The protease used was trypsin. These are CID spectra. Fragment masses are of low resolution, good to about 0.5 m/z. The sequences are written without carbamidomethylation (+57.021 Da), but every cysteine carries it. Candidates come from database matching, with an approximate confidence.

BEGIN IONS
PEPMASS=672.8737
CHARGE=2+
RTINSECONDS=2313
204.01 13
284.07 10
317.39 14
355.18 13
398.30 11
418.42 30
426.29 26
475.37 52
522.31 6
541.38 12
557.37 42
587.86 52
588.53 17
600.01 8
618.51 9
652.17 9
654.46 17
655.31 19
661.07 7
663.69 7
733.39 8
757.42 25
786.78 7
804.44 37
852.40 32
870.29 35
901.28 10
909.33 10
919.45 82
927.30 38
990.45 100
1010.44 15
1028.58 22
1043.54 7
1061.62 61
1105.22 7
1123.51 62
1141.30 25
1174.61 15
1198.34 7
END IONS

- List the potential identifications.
  - GILAADESIGTIGK: 99%

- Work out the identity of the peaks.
  m/z 204.01: y2
m/z 284.07: b3
m/z 317.39: y3
m/z 355.18: b4
m/z 398.30: a5
m/z 418.42: y4
m/z 426.29: b5
m/z 475.37: y5
m/z 522.31: y11-18^2
m/z 541.38: b6
m/z 587.86: y12^2
m/z 588.53: y6
m/z 652.17: b7-18
m/z 663.69: p-18^2
m/z 757.42: b8
m/z 804.44: y8
m/z 852.40: b9-18
m/z 870.29: b9
m/z 909.33: b10-18
m/z 919.45: y9
m/z 927.30: b10
m/z 990.45: y10
m/z 1010.44: b11-18
m/z 1028.58: b11
m/z 1043.54: y11-18
m/z 1061.62: y11
m/z 1123.51: b12-18
m/z 1174.61: y12

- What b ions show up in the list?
  b3, b4, b5, b6, b8, b9, b10 and b11.

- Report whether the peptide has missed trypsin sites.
  No missed sites.

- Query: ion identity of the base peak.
  That peak, m/z 990.45, is y10: the last 10 residues (ADESIGTIGK), charge 1+.

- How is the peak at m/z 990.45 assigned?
  m/z: 990.45 | Ion: y10 | Description: the last 10 residues (ADESIGTIGK), charge 1+